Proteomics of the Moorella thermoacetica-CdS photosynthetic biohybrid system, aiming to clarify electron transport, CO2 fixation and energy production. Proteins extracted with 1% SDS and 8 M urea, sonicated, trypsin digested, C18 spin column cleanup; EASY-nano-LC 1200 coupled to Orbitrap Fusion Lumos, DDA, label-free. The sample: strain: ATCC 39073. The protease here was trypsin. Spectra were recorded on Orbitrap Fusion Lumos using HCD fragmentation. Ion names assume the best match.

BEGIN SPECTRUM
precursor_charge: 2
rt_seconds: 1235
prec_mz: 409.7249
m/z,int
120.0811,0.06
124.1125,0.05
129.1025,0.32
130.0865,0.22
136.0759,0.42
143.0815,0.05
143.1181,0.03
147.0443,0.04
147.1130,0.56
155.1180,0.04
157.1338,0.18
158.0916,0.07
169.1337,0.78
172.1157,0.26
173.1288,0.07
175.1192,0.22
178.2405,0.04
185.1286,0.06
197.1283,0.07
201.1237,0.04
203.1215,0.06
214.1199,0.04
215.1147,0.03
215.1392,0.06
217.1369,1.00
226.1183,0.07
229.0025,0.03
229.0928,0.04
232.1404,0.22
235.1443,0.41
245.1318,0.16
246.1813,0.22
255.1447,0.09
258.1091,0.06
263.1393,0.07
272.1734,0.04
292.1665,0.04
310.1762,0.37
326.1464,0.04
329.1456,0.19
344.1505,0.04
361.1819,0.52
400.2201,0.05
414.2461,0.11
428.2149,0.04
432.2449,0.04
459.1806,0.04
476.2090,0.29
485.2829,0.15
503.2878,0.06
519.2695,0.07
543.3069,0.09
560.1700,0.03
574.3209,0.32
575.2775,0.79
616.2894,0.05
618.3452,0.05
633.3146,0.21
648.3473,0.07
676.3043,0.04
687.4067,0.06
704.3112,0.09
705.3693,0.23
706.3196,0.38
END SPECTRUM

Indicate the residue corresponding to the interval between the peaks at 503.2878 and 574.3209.
The step is 71.0331; alanine (A) has residue mass 71.0371 and matches it.

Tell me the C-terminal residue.
Lysine (K)

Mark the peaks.
- y1 +K, 147.1130
- y2 +V, 246.1813
- y4 +AD, 432.2449
- y5 +A, 503.2878
- y6 +A, 574.3209
- y7 +I, 687.4067
- b2 +MI, 245.1318
- y1-H2O, 129.1025
- y1-NH3, 130.0865
- a2, 217.1369
- int. AAA, 214.1199
- int. AAD, 258.1091
- int. AAAD, 329.1456

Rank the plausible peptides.
MIAAADVK
Confidence in the match: 99%
Next best: none
Probable co-eluting peptide: LMVDEGR [z=2] - y1 175.1192, y2 232.1404, y3 361.1819, y4 476.2090, y5 575.2775, y6 706.3196